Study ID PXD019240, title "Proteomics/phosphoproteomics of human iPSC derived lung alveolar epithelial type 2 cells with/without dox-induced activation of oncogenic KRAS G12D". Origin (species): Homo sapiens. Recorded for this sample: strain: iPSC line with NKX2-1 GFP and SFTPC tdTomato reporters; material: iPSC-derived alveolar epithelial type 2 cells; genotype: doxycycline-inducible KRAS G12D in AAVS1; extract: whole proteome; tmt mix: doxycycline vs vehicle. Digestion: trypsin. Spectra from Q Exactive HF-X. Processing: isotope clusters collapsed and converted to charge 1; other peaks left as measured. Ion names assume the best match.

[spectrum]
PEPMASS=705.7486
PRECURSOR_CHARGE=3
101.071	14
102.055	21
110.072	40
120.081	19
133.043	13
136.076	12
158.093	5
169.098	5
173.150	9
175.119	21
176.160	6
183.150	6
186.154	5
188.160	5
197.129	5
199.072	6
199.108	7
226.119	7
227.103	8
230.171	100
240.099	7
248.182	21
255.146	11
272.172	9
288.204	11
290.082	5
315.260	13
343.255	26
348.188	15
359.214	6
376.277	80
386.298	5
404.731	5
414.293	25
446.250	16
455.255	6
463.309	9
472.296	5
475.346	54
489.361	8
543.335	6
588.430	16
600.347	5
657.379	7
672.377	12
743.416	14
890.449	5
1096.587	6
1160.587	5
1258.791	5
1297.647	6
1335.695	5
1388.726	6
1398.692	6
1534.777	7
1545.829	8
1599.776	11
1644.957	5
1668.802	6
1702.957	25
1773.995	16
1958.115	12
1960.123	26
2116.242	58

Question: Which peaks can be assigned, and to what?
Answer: y1+ 175.119, y2+ 272.172, y5+ 600.347, b1+ 343.255, b2+ 414.293, b8+ 1258.791, y1-NH3+ 158.093, y2-NH3+ 255.146, a1+ 315.260, a2+ 386.298, Imm-Q 101.071, Imm-E 102.055, Imm-F 120.081, cleaved tag 230.171

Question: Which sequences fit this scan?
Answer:
1. [+229.1629]-LAPFSGVK[+229.1629]QEQLSPR | 99%

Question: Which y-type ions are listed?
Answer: y1, y2 and y5.

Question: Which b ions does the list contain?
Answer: b1, b2 and b8.

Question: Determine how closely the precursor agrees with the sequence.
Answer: Taking 705.7491 as the calculated m/z, the error equals -0.7 ppm.